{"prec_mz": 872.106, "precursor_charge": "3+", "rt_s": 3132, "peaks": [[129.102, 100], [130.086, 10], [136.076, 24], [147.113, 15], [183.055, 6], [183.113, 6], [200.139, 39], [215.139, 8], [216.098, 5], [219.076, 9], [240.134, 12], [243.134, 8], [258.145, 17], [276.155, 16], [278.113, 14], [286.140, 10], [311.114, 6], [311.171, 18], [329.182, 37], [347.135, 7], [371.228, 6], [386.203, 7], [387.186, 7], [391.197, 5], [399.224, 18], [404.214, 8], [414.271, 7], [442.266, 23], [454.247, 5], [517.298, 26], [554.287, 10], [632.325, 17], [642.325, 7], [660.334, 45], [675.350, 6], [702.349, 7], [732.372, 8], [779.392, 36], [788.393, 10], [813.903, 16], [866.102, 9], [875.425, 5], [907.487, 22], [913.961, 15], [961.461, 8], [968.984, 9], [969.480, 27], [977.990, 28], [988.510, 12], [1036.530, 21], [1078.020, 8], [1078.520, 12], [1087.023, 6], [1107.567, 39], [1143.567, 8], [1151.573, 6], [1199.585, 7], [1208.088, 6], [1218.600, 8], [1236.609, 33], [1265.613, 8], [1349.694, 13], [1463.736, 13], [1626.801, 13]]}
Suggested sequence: AKELW(diox)QSIYNLEAEKFDLQEK (prob. 0.90)
Modified residues: dioxidation on W5
Backbone bonds with an ion: 19 of 20
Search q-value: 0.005
Protein match: Troponin T, cardiac muscle (TNNT2, P45379)
Organism: Homo sapiens
Measured neutral mass: 2613.296 Da
Residues the ladder does not order: A1-K2
Peaks accounted for: 129.102: y1-H2O; 130.086: y1-NH3; 136.076: imm(Y); 147.113: y1; 183.113: b2-NH3; 200.139: b2; 215.139: internal EL-CO; 216.098: internal QS; 243.134: internal EL; 258.145: y2-H2O; 276.155: y2; 278.113: internal YN; 311.171: b3-H2O; 329.182: b3; 347.135: internal W(diox)Q; 371.228: internal KEL; 386.203: y3-H2O; 387.186: y3-NH3; 391.197: internal IYN; 404.214: y3; 414.271: a4; 442.266: b4; 454.247: y7²⁺; 517.298: y4; 554.287: y9²⁺; 632.325: y5; 642.325: b5-H2O; 660.334: b5; 675.350: y11²⁺; 732.372: y12²⁺; 779.392: y6; 788.393: b6; 813.903: y13²⁺; 866.102: p-H2O³⁺; 875.425: b7; 907.487: y7; 913.961: y15²⁺; 968.984: y16-H2O²⁺; 969.480: y16-NH3²⁺; 977.990: y16²⁺; 988.510: b8; 1036.530: y8; 1078.020: y17-H2O²⁺; 1078.520: y17-NH3²⁺; 1087.023: y17²⁺; 1107.567: y9; 1143.567: y18²⁺; 1151.573: b9; 1199.585: y19-NH3²⁺; 1208.088: y19²⁺; 1218.600: y10-H2O; 1236.609: y10; 1265.613: b10; 1349.694: y11; 1463.736: y12; 1626.801: y13

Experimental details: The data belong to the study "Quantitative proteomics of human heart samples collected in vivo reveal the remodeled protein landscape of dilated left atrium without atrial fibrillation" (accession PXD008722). The sample was taken from Homo sapiens. Cleavage enzyme: trypsin. Fragment spectra were generated by HCD and measured on Q Exactive.